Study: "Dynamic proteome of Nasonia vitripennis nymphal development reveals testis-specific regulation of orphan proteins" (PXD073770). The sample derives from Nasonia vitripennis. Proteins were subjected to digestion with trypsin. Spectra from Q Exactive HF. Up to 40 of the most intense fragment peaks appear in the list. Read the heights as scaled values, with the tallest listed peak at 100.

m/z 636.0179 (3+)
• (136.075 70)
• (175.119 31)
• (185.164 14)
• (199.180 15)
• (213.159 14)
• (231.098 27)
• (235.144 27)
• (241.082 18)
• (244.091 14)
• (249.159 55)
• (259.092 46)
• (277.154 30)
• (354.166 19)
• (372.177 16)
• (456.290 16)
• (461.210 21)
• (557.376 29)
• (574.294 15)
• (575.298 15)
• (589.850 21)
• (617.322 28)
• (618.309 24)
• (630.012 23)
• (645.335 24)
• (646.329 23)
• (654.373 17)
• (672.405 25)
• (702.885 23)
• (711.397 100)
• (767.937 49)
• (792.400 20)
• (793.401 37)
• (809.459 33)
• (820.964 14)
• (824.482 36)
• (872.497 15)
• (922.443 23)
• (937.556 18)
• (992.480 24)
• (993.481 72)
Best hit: EELINELQKHDGLIVR
Confidence: 99%
Next best: nothing close
Monoisotopic mass: 1905.0320 Da; Explained intensity: 50%; Bond coverage: 10 of 15; Neutral mass: 1905.032 Da; Residues whose order the peaks leave open: L7-Q8, G12-V15
Explained peaks:
• (136.075 70) <unknown>
• (175.119 31) <y1>
• (185.164 14) <IV-CO internal>
• (199.180 15) <unknown>
• (213.159 14) <IV internal>
• (231.098 27) <a2>
• (235.144 27) <unknown>
• (241.082 18) <b2-H2O>
• (244.091 14) <NE internal>
• (249.159 55) <unknown>
• (259.092 46) <b2>
• (277.154 30) <unknown>
• (354.166 19) <b3-H2O>
• (372.177 16) <b3>
• (456.290 16) <unknown>
• (461.210 21) <unknown>
• (557.376 29) <y5>
• (574.294 15) <unknown>
• (575.298 15) <unknown>
• (589.850 21) <y10++>
• (617.322 28) <unknown>
• (618.309 24) <unknown>
• (630.012 23) <precursor-H2O+++>
• (645.335 24) <unknown>
• (646.329 23) <unknown>
• (654.373 17) <y11++>
• (672.405 25) <y6>
• (702.885 23) <y12-NH3++>
• (711.397 100) <y12++>
• (767.937 49) <y13++>
• (792.400 20) <unknown>
• (793.401 37) <unknown>
• (809.459 33) <y7>
• (820.964 14) <unknown>
• (824.482 36) <y14++>
• (872.497 15) <unknown>
• (922.443 23) <unknown>
• (937.556 18) <y8>
• (992.480 24) <unknown>
• (993.481 72) <unknown>